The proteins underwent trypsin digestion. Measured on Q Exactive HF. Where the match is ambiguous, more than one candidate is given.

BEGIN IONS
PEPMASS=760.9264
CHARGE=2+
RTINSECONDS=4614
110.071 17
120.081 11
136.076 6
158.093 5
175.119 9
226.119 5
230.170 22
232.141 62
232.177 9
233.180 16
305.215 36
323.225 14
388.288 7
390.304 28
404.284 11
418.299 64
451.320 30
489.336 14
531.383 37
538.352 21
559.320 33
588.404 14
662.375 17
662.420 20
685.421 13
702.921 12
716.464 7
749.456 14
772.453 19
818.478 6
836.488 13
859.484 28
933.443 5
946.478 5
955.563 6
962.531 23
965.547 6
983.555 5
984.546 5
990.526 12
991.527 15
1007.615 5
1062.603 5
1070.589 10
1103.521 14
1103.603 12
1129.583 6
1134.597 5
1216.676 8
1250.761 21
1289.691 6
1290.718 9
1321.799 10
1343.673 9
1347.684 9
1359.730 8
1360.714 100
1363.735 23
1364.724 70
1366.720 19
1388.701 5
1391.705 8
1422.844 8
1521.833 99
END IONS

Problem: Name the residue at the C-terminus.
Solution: Arginine, R.

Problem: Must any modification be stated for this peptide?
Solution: Yes, it is modified: a TMTpro tag on the N-terminus.

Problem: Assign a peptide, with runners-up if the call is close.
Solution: [+304.2071]-LAVQMDVLDGR
Confidence: high, 99%
Alternatives: nothing close

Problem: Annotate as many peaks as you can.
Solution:
  158.093 y1-NH3
  175.119 y1
  232.141 y2
  305.215 cleaved tag
  390.304 a1
  418.299 b1
  489.336 b2
  559.320 y5
  588.404 b3
  716.464 b4
  933.443 y8
  962.531 b6
Probable co-eluting peptide: [+304.2071]-LLMSSFSK[+304.2071]/2 at m/z 760.95, with y1 451.320, b2 531.383, y2 538.352, b3 662.420, y3 685.421, b4 749.456, y4 772.453, b5 836.488, y5 859.484, b6 983.555, y6 990.526, b7 1070.589, y7 1103.603